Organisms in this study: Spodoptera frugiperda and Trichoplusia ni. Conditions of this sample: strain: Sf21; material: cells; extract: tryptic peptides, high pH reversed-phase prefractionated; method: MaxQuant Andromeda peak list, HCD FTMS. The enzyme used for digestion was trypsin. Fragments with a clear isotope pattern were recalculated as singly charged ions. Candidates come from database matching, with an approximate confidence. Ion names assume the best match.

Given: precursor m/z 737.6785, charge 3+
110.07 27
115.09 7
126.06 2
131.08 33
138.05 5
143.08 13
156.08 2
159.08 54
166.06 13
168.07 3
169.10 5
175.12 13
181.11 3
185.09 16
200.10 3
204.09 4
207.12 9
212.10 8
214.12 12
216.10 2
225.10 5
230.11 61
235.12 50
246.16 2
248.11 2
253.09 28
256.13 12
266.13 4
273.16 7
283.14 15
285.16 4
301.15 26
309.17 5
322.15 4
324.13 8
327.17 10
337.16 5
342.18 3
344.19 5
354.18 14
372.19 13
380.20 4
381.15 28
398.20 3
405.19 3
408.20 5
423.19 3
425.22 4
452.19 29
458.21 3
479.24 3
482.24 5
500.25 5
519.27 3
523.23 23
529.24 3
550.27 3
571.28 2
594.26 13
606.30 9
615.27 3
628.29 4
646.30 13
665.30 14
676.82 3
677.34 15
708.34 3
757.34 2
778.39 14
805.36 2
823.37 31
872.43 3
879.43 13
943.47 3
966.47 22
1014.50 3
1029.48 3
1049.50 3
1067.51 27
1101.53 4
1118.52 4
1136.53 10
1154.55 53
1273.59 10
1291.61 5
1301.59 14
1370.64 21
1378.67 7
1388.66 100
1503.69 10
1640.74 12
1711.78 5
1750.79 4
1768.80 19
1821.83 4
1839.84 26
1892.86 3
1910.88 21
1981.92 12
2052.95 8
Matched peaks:
1388.66 y13
230.11 b3
159.08 b2
1154.55 y11
235.12 internal PH
131.08 a2
823.37 b10
253.09 internal HD
381.15 internal GAHD
1067.51 y10
110.07 Imm-H
301.15 b4
1839.84 y18
966.47 y9
1910.88 y19
1370.64 y13-H2O
1768.80 y17
677.34 y6
283.14 b4-H2O
354.18 b5-H2O
778.39 y7
646.30 y12²⁺
143.08 internal AA
879.43 y8
372.19 b5
175.12 y1
1981.92 y20
1640.74 y15
214.12 internal AAA
1503.69 y14
1136.53 y11-H2O
1273.59 y12-H2O
606.30 y5
207.12 internal PH-CO
212.10 b3-H2O
2052.95 y21
324.13 internal AHD
115.09 internal AA-CO
273.16 a4
225.10 internal HS
344.19 a5
1291.61 y12
500.25 b7
337.16 internal AGAH
1711.78 y16
482.24 b7-H2O
266.13 internal GAH
1821.83 y18-H2O
322.15 internal PHS
285.16 internal AAAA
425.22 b6-H2O
1750.79 y17-H2O
708.34 b9
1892.86 y19-H2O
529.24 b12²⁺
519.27 y4
1049.50 y10-H2O
200.10 internal AAG
246.16 y2
571.28 b8
805.36 b10-H2O
What it could be:
1. SAAAAAGAHDPHSTSTTASC(+57.02)LAR, high, 99%
Formula: C88H143N31O34S; Monoisotopic mass: 2210.0134 Da; Precursor mass error: +0.1 ppm; Backbone bonds with an ion: 20 of 22; Precursor neutral mass: 2210.014 Da; Order not fixed by the main ion series: S1-A2, C20-L21